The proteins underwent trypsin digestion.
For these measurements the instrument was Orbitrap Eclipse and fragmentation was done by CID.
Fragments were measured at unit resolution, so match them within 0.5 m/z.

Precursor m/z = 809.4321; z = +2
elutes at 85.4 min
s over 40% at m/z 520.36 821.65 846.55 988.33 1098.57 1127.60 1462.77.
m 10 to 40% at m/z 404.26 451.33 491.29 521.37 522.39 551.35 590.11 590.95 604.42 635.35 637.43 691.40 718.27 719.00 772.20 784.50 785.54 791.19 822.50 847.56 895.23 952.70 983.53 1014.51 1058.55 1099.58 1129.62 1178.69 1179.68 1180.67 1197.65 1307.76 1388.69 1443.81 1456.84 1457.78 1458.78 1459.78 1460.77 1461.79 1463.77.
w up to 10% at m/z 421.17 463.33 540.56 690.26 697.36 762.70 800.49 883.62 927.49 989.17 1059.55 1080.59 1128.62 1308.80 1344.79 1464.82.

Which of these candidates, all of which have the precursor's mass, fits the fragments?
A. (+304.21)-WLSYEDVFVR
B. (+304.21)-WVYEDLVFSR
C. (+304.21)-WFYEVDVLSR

Selected: A, (+304.21)-WLSYEDVFVR. Series b and y, matched ions: 14 for A, 4 for B and 3 for C.

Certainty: 0.99
Labelled peaks: 421.17 (y3), 520.36 (y4), 635.35 (y5), 927.49 (y7), 1014.51 (y8), 1127.60 (y9), 491.29 (b1), 604.42 (b2), 691.40 (b3), 983.53 (b5), 1098.57 (b6), 1197.65 (b7), 1344.79 (b8), 1443.81 (b9), 404.26 (y3-NH3), 1080.59 (b6-H2O), 1179.68 (b7-H2O), 463.33 (a1), 800.49 (parent-H2O^2), 521.37 (y4 13C), 1099.58 (b6 13C), 1128.62 (y9 13C), 1180.67 (b7-H2O 13C)